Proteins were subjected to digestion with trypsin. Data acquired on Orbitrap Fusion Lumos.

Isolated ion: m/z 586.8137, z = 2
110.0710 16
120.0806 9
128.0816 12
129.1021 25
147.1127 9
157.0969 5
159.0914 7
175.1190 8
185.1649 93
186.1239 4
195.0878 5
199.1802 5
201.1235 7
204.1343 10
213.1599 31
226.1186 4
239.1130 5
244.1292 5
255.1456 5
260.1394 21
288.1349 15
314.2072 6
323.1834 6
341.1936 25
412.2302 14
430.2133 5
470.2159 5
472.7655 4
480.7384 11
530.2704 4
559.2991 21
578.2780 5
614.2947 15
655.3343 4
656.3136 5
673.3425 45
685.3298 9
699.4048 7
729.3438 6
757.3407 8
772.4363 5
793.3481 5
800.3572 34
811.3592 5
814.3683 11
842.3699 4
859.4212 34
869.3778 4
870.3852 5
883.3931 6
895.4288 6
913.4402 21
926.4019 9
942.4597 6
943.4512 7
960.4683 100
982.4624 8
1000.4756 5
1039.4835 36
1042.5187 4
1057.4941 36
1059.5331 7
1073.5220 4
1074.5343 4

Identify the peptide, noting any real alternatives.
LVTWNFAHGK - very high

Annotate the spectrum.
{"y_1": 147.11, "y_2": 204.13, "y_3": 341.19, "y_4": 412.23, "y_5": 559.30, "y_6": 673.34, "y_7": 859.42, "y_7 2+": 430.21, "y_8": 960.47, "y_8 2+": 480.74, "y_9": 1059.53, "y_9 2+": 530.27, "b_2": 213.16, "b_3": 314.21, "y_1-H2O": 129.10, "y_2-H2O": 186.12, "y_3-H2O": 323.18, "y_6-NH3": 656.31, "y_8-H2O": 942.46, "y_9-NH3": 1042.52, "a_2": 185.16, "internal-HG": 195.09, "internal-VT": 201.12, "internal-TW-CO": 260.14, "internal-TW": 288.13, "internal-NFAH": 470.22, "H immonium": 110.07, "F immonium": 120.08, "W immonium": 159.09}

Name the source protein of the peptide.
Tetratricopeptide TPR_2 repeat protein (Fjoh_0848, A5FLN2), residues 89 to 98.